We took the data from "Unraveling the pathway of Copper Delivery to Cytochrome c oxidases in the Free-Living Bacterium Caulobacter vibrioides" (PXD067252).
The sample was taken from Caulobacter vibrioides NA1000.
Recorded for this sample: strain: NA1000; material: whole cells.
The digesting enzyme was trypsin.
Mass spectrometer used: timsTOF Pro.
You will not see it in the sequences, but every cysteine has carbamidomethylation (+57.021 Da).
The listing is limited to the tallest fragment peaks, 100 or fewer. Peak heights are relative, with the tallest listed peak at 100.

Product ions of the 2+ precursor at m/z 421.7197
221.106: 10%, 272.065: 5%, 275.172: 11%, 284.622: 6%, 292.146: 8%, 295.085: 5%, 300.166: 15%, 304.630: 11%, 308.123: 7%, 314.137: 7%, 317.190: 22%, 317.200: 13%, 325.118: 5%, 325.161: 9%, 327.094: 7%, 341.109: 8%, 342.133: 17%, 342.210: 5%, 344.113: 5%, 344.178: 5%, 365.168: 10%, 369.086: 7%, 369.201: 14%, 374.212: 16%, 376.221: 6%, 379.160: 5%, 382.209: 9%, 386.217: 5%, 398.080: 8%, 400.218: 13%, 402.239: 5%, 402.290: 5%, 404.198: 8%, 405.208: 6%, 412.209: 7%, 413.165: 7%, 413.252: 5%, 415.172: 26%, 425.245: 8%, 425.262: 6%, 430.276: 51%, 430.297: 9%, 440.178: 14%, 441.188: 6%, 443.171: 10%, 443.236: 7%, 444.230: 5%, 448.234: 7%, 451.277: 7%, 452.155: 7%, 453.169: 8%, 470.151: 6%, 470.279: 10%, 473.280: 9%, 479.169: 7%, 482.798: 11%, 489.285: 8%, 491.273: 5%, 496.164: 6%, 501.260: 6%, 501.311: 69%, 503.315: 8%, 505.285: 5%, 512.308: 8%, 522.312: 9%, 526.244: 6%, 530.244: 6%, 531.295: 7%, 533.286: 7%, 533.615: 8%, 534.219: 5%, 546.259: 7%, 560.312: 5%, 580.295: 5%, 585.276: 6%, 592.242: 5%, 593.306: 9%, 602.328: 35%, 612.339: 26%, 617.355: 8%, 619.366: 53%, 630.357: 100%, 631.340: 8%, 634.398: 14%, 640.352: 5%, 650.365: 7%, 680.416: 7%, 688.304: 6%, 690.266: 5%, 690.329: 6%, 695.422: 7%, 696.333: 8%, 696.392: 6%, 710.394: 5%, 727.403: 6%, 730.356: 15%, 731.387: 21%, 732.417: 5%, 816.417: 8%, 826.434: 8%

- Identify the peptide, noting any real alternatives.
  DPEALAAR
Estimated probability: 98%

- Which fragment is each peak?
  317.19 y3; 430.28 y4; 501.31 y5; 630.36 y6; 727.40 y7; 342.13 b3; 413.17 b4; 526.24 b5; 300.17 y3-NH3; 413.25 y4-NH3; 612.34 y6-H2O; 710.39 y7-NH3; 314.14 a3